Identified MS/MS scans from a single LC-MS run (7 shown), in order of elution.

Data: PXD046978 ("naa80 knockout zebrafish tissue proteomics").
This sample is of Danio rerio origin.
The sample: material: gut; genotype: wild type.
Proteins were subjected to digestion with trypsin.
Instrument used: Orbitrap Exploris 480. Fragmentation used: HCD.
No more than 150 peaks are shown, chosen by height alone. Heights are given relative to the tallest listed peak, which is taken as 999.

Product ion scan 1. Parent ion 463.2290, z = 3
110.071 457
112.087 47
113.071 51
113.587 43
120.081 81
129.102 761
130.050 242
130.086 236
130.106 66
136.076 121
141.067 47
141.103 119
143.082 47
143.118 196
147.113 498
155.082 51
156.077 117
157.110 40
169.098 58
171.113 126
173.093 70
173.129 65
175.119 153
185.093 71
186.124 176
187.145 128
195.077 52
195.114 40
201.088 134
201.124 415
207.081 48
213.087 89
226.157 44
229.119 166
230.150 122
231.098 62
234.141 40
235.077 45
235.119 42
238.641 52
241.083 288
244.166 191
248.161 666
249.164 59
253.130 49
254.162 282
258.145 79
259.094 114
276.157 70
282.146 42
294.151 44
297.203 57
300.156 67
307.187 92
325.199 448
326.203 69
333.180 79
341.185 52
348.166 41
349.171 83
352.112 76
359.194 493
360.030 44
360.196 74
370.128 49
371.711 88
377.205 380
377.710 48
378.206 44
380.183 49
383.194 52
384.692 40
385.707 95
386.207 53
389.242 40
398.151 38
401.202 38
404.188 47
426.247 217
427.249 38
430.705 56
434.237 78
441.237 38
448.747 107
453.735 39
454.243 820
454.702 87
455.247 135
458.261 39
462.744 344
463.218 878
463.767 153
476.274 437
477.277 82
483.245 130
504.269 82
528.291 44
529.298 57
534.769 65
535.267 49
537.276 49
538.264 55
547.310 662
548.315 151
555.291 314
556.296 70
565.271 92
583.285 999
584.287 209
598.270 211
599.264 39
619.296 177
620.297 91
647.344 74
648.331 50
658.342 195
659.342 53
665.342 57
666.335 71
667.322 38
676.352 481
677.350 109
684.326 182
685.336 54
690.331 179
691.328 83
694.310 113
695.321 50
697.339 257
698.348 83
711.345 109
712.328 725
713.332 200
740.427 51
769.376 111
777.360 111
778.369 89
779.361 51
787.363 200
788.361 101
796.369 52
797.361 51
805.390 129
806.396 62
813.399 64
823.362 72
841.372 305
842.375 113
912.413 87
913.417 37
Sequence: RPAEEEEAVETK
Reliability: 99%
PTMs: none
Formula: C57H94N16O24
Calculated monoisotopic mass: 1386.6627 Da
Bonds covered: 10 of 11
Order taken from the database: R1-P2
Marked peaks: immonium R-NH3 = 112.087, y1-H2O = 129.102, y1-NH3 = 130.086, y1-H2O isotope = 130.106, int PA-CO = 141.103, int AV-CO = 143.118, y1 = 147.113, int PA = 169.098, int AV = 171.113, int AE-CO = 173.093, int AE = 201.088, int VE-CO = 201.124, int ET-H2O = 213.087, int VE = 229.119, y2-H2O = 230.150, int ET = 231.098, y4++ = 238.641, int EE-H2O = 241.083, y2 = 248.161, y2 isotope = 249.164, b2 = 254.162, int EE = 259.094, int EAV-H2O = 282.146, a3 = 297.203, int EAV = 300.156, b3-H2O = 307.187, b3 = 325.199, b3 isotope = 326.203, y3-H2O = 359.194, y3-H2O isotope = 360.196, y3 = 377.205, y3 isotope = 378.206, int AVET = 401.202, a4 = 426.247, a4 isotope = 427.249, b4 = 454.243, b4 isotope = 455.247, y4-H2O = 458.261, y4 = 476.274, y4 isotope = 477.277, y5-H2O = 529.298, y5 = 547.310, y5 isotope = 548.315, a5 = 555.291, a5 isotope = 556.296, b5-H2O = 565.271, b5 = 583.285, b5 isotope = 584.287, y6-H2O = 658.342, y6-H2O isotope = 659.342, y6 = 676.352, y6 isotope = 677.350, b6 = 712.328, b6 isotope = 713.332, y7 = 805.390, y7 isotope = 806.396, b7-H2O = 823.362, b7 = 841.372, b7 isotope = 842.375, b8 = 912.413, b8 isotope = 913.417

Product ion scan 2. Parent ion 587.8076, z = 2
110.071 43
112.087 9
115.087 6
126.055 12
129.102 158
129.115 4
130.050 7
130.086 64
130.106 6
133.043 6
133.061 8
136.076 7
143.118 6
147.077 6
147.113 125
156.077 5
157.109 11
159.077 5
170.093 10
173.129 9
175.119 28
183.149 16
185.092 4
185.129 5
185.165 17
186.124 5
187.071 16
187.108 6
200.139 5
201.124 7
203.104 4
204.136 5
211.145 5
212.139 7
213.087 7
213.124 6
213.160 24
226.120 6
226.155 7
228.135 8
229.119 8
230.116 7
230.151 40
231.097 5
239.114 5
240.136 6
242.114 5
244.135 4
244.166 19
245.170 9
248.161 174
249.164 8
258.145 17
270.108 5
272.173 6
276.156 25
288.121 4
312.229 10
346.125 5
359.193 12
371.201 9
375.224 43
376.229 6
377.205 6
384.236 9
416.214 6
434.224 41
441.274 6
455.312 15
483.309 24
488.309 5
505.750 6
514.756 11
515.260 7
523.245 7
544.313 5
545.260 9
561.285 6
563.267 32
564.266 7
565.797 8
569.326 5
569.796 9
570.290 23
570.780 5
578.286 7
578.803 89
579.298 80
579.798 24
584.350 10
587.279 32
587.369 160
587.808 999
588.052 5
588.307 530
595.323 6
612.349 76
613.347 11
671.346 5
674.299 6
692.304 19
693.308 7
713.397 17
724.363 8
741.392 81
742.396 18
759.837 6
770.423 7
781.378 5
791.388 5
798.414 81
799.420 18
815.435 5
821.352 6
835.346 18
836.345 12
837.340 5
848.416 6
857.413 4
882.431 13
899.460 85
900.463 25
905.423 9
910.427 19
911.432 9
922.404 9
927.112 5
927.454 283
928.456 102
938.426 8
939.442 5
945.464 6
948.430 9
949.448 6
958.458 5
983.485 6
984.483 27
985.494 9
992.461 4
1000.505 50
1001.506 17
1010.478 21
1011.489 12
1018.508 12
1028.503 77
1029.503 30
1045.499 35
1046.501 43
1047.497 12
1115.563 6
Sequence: RINVEEGETK
Reliability: 99%
PTMs: none
Formula: C48H83N15O19
Calculated monoisotopic mass: 1173.5990 Da
Bonds covered: 9 of 9
Order taken from the database: none
Marked peaks: immonium R-NH3 = 112.087, y1-H2O = 129.102, a1 = 129.115, y1-NH3 = 130.086, y1 = 147.113, int EG-CO = 159.077, int EG = 187.071, int IN-CO = 200.139, int VE-CO = 201.124, int ET-CO = 203.104, int ET-H2O = 213.087, int IN = 228.135, int VE = 229.119, y2-H2O = 230.151, int ET = 231.097, y2 = 248.161, y2 isotope = 249.164, int GET-H2O = 270.108, int GET = 288.121, y3-H2O = 359.193, b6++ = 371.201, y3 = 377.205, b3 = 384.236, y4-H2O = 416.214, y4 = 434.224, a4 = 455.312, b4 = 483.309, b9-H2O++ = 505.750, b9++ = 514.756, b9++ isotope = 515.260, y5-H2O = 545.260, y5 = 563.267, y5 isotope = 564.266, precursor-H2O++ = 578.803, a5 = 584.350, precursor++ = 587.808, precursor++ isotope = 588.307, b5-NH3 = 595.323, b5 = 612.349, b5 isotope = 613.347, y6-H2O = 674.299, y6 = 692.304, y6 isotope = 693.308, a6 = 713.397, b6-NH3 = 724.363, b6 = 741.392, b6 isotope = 742.396, b7-NH3 = 781.378, y7 = 791.388, b7 = 798.414, b7 isotope = 799.420, a8 = 899.460, a8 isotope = 900.463, y8 = 905.423, b8-NH3 = 910.427, b8-NH3 isotope = 911.432, b8 = 927.454, b8 isotope = 928.456, y9-H2O = 1000.505, y9-H2O isotope = 1001.506, y9 = 1018.508, b9 = 1028.503, b9 isotope = 1029.503

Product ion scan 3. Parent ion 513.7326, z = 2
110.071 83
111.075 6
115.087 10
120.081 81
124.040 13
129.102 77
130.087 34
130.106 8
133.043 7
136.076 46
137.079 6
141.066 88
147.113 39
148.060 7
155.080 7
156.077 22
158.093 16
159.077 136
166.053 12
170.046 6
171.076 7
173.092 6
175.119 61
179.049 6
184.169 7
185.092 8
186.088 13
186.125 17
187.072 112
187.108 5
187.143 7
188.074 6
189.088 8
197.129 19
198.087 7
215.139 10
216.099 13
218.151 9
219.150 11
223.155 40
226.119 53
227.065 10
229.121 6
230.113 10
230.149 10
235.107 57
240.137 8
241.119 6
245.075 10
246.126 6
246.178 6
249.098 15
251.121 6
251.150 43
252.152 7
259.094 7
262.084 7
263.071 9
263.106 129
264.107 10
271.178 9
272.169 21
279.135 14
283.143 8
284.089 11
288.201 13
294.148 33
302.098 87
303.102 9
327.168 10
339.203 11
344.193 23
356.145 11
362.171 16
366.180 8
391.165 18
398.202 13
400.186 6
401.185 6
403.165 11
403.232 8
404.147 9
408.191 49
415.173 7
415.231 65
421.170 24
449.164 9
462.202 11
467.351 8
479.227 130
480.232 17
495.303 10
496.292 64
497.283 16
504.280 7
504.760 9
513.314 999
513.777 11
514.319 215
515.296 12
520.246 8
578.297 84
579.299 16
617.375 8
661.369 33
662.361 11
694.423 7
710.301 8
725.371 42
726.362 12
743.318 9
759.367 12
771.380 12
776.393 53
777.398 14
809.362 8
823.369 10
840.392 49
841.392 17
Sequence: GEDFVANM[Oxidation]K
Reliability: 99%
PTMs: oxidation on M8
Formula: C43H67N11O16S
Calculated monoisotopic mass: 1025.4488 Da
Bonds covered: 7 of 8
Order taken from the database: G1-E2
Marked peaks: immonium F = 120.081, y1-H2O = 129.102, y1-NH3 = 130.087, y1-H2O isotope = 130.106, y1 = 147.113, a2 = 159.077, b2 = 187.072, b2 isotope = 188.074, y2-CH4SO = 230.149, b3-H2O = 284.089, y2 = 294.148, b3 = 302.098, b3 isotope = 303.102, y3-CH4SO = 344.193, int DFV = 362.171, y3-NH3 = 391.165, y3 = 408.191, y4-CH4SO = 415.231, a4 = 421.170, b4 = 449.164, y4-NH3 = 462.202, y4 = 479.227, y4 isotope = 480.232, y5 = 578.297, y5 isotope = 579.299, y6-CH4SO = 661.369, y6 = 725.371, y7-CH4SO = 776.393, y7-CH4SO isotope = 777.398, y7-NH3 = 823.369, y7 = 840.392, y7 isotope = 841.392

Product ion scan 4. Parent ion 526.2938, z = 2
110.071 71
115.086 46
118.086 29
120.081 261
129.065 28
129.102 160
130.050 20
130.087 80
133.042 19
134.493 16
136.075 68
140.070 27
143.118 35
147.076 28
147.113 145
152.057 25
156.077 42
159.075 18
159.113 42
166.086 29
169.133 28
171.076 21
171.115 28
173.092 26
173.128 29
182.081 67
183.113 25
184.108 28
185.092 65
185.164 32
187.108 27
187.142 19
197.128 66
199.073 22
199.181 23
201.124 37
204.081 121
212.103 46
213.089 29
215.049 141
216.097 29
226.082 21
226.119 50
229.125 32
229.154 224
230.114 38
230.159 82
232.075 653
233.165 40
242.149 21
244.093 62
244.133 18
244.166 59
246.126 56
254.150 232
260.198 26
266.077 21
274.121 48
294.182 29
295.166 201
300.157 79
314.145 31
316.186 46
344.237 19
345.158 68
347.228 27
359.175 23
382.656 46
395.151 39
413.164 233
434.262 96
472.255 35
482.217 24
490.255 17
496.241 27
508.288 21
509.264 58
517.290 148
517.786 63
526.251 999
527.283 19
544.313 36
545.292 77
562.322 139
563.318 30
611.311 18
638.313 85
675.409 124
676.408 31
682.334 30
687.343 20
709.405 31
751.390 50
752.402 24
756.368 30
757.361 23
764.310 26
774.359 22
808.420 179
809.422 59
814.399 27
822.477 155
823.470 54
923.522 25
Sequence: QTFIQSSIK
Reliability: 99%
PTMs: none
Formula: C47H78N12O15
Calculated monoisotopic mass: 1050.5710 Da
Bonds covered: 8 of 8
Order taken from the database: none
Marked peaks: immonium F = 120.081, y1-H2O = 129.102, y1-NH3 = 130.087, y1 = 147.113, b2-H2O = 212.103, b2-NH3 = 213.089, b2 = 230.114, y2 = 260.198, y3 = 347.228, b3-H2O = 359.175, y4 = 434.262, b4-H2O = 472.255, precursor-H2O++ = 517.290, y5-H2O = 544.313, y5-NH3 = 545.292, y5 = 562.322, y6 = 675.409, y6 isotope = 676.408, b6-H2O = 687.343, y7 = 822.477, y8 = 923.522

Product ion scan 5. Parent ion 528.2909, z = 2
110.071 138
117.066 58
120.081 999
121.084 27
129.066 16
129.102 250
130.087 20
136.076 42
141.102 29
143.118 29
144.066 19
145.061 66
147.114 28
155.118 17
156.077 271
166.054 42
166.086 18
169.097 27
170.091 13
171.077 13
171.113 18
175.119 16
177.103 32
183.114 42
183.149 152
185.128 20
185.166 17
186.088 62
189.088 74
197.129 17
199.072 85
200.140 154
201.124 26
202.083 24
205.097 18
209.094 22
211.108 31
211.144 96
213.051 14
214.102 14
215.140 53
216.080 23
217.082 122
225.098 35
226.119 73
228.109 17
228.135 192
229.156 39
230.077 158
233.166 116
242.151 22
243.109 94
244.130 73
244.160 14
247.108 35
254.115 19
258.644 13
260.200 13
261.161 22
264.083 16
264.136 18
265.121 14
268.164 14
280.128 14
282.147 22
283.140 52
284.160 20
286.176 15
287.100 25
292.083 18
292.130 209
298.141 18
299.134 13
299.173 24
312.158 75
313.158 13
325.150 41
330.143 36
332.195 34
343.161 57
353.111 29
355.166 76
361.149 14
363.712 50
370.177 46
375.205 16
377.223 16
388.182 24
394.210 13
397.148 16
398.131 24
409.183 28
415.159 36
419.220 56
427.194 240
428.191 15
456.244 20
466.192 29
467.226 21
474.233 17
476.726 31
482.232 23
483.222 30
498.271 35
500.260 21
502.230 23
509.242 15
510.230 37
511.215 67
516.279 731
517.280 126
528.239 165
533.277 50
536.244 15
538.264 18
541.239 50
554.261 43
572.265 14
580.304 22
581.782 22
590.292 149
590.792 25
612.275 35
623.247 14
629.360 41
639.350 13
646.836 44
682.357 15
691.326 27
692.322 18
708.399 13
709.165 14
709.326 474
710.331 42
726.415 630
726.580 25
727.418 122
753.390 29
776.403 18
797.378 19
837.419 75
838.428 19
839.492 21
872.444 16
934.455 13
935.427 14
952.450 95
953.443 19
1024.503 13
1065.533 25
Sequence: DTIPIPSGGAK
Reliability: 99%
PTMs: none
Formula: C46H78N12O16
Calculated monoisotopic mass: 1054.5659 Da
Bonds covered: 7 of 10
Order taken from the database: D1-T2, G8-A10
Marked peaks: y1-H2O = 129.102, y1-NH3 = 130.087, y1 = 147.114, int GGA = 186.088, a2 = 189.088, b2-H2O = 199.072, y2-H2O = 200.140, y2-NH3 = 201.124, int SGG = 202.083, b2 = 217.082, y6++ = 258.644, int PSGG = 299.134, b3-H2O = 312.158, y4 = 332.195, y8++ = 363.712, y5 = 419.220, y6-H2O = 498.271, y6 = 516.279, y6 isotope = 517.280, y7 = 629.360, y8-H2O = 708.399, y8 = 726.415, y8 isotope = 727.418, y9 = 839.492

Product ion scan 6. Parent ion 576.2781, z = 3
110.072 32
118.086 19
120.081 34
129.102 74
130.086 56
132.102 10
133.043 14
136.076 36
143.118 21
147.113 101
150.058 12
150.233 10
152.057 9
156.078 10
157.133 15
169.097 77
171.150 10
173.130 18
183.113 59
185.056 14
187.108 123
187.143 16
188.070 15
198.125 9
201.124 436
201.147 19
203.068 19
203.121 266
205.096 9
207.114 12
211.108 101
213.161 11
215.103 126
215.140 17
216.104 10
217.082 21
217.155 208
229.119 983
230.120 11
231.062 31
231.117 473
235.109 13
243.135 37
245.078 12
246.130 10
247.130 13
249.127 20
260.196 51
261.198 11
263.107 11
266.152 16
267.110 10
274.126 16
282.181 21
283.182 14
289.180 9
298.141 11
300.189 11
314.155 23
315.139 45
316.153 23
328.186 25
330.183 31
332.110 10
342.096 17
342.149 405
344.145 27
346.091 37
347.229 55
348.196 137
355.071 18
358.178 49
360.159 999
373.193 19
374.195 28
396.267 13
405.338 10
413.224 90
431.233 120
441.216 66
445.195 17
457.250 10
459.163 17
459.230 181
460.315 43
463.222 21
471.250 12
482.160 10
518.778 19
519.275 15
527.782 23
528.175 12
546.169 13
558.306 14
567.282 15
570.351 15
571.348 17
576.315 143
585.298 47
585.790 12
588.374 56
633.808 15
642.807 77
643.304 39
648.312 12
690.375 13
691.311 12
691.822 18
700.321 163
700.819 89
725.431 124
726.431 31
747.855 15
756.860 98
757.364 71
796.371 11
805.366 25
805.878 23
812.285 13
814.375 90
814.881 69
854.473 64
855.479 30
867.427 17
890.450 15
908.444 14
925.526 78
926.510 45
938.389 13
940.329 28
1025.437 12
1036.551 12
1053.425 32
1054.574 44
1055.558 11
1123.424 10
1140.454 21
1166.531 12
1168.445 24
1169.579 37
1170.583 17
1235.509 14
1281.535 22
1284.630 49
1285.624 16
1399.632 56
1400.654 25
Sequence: VDLDDDEAEHQLSLK
Reliability: 99%
PTMs: none
Formula: C72H115N19O30
Calculated monoisotopic mass: 1725.8057 Da
Bonds covered: 13 of 14
Order taken from the database: E7-A8
Marked peaks: immonium H = 110.072, y1-H2O = 129.102, y1-NH3 = 130.086, y1 = 147.113, a2 = 187.108, b2 = 215.103, y2 = 260.196, y2 isotope = 261.198, a3 = 300.189, b3 = 328.186, int DLD = 344.145, int DDD = 346.091, y3 = 347.229, y4 = 460.315, y9-H2O++ = 518.778, y9-H2O++ isotope = 519.275, y9++ = 527.782, y5-NH3 = 571.348, y10++ = 585.298, y5 = 588.374, y11-H2O++ = 633.808, y11++ = 642.807, y11++ isotope = 643.304, y12-H2O++ = 691.311, y12++ = 700.321, y12++ isotope = 700.819, y6 = 725.431, y6 isotope = 726.431, y13-H2O++ = 747.855, y13++ = 756.860, y13++ isotope = 757.364, y14-H2O++ = 805.366, y14++ = 814.375, y14++ isotope = 814.881, y7 = 854.473, y7 isotope = 855.479, y9-H2O = 1036.551, y10 = 1169.579, y10 isotope = 1170.583, y12 = 1399.632

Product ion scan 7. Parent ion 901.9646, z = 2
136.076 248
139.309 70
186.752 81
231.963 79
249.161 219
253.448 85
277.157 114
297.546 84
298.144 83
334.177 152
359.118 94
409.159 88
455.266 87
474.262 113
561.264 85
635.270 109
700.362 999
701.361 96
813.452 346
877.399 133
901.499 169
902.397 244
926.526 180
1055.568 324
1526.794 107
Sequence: IYGADDIELLPEAQQK
Reliability: 99%
PTMs: none
Formula: C80H127N19O28
Calculated monoisotopic mass: 1801.9098 Da
Bonds covered: 8 of 15
Order taken from the database: I1-Y2, A4-D6, P11-E12, A13-K16
Marked peaks: immonium Y = 136.076, a2 = 249.161, b2 = 277.157, int PEA = 298.144, b3 = 334.177, int GADD = 359.118, y8-NH3++ = 455.266, y4 = 474.262, b6 = 635.270, y6 = 700.362, y6 isotope = 701.361, y7 = 813.452, b8 = 877.399, y8 = 926.526, y9 = 1055.568, y14 = 1526.794